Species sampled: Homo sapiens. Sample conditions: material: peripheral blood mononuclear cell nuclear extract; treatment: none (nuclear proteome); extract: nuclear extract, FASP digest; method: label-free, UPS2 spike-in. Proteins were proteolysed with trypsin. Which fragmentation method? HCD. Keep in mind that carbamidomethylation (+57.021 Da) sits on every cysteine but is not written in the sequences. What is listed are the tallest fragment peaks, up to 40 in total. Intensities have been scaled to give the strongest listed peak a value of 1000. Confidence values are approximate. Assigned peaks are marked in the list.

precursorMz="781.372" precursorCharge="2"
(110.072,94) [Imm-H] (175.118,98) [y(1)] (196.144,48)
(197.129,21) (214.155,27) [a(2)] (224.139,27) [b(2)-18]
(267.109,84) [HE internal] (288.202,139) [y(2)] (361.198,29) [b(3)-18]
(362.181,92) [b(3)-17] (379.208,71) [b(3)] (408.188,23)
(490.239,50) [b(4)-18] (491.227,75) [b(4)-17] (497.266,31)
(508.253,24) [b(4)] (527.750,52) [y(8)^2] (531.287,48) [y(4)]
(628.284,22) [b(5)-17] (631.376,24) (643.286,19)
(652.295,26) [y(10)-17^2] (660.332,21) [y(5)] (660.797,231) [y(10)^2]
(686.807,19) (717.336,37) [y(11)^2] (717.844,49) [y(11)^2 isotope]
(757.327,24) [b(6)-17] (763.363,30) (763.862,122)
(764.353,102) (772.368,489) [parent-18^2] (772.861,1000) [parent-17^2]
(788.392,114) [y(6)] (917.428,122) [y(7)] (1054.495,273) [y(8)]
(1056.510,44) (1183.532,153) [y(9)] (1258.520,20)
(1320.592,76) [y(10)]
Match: QIHEHEQENELR
Estimated probability: 99%
Modified residues: none | Calculated mass: 1560.7281 Da | Bond coverage: 10 of 11 | From protein: Serine/threonine-protein kinase TAO3 (TAOK3, Q9H2K8) | Position in protein: 447-458 | Organism: Homo sapiens | Neutral mass: 1560.729 Da | Stretches of unproven order: N9-E10